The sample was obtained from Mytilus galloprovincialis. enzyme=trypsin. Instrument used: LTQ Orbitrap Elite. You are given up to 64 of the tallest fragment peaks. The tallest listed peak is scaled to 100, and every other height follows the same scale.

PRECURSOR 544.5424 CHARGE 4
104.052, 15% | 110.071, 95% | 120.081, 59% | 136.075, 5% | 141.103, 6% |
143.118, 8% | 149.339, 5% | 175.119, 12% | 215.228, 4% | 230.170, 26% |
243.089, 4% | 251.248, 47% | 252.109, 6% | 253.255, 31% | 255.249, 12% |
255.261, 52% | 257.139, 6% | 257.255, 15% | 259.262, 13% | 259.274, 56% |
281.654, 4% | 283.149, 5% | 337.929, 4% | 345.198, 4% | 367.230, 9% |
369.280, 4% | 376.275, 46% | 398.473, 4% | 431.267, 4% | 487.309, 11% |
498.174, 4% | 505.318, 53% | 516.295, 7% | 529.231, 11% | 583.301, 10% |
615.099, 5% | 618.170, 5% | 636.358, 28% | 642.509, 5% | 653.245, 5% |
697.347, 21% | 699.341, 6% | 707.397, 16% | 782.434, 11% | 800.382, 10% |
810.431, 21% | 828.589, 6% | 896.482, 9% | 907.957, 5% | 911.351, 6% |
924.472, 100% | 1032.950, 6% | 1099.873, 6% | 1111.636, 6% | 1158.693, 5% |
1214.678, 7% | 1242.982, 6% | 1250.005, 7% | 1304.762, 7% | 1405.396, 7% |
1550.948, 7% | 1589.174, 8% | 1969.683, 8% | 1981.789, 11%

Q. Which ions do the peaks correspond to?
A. {"y1": 376.275, "y2": 505.318, "y3": 636.358, "y4": 707.397, "b1": 367.230, "b3": 583.301, "b4": 697.347, "b5": 810.431, "b6": 924.472, "y2-18": 487.309, "y4-18^2": 345.198, "b3-18^2": 283.149, "a5": 782.434, "a6": 896.482, "int NH": 252.109, "imm. M": 104.052, "imm. H": 110.071, "imm. F": 120.081, "whole tag": 230.170}

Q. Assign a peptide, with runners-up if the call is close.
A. [TMT6plex]-HTDNINHFFIAMEK[TMT6plex] (99%)

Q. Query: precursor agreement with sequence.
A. theoretical_mz=544.5410; error=+2.6 ppm.

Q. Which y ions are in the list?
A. y1, y2, y3 and y4.

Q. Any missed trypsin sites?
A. There are none.